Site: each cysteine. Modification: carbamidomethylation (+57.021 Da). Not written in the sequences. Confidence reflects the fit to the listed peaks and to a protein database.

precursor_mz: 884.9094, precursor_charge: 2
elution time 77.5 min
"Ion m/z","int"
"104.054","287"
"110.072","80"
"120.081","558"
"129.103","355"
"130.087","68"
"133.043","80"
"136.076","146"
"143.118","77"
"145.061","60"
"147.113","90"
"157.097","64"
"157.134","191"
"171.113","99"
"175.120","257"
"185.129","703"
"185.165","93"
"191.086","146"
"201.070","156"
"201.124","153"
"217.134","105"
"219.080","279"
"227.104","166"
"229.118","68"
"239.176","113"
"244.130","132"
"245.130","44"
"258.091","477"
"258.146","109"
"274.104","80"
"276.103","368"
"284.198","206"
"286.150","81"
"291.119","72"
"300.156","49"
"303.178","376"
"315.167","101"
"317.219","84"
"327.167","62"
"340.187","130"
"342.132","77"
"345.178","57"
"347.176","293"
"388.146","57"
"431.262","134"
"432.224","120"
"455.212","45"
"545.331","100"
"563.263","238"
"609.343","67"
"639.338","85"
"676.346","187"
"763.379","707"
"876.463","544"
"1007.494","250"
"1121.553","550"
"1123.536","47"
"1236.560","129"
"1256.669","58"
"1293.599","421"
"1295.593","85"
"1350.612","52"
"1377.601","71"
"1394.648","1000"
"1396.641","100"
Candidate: MSGVTGDNMLSLMEQR - 99%
Monoisotopic mass: 1767.7954 Da
Precursor mass error: +5.0 ppm
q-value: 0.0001
Source protein: Small ribosomal subunit protein uS4 (rpsD, A0AA87NLE2)
Location: 81-96
Order not fixed by the main ion series: M1-S2, G6-D7
Fragment annotation:
104.054  imm(M)
129.103  int. GV-28
145.061  int. SG
157.097  int. GV
175.120  y1
191.086  a2
201.070  b2-18
201.124  int. VT
219.080  b2
244.130  int. SGV
258.091  b3-18
258.146  int. GVT
274.104  int. TGD
276.103  b3
286.150  y2-17
303.178  y2
315.167  int. GVTG
345.178  int. SGVT
388.146  int. TGDN
432.224  y3
563.263  y4
676.346  y5
763.379  y6
876.463  y7
1007.494  y8
1121.553  y9
1293.599  y11
1394.648  y12
Likely also present: IAVLDSGLDPEIVEAVK/2 at m/z 884.49, with y1 147.113, b2 185.129, b3 284.198, y3 317.219, y5 545.331, y12 1256.669

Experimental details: The protease used was trypsin. Mass spectrometer used: Q Exactive.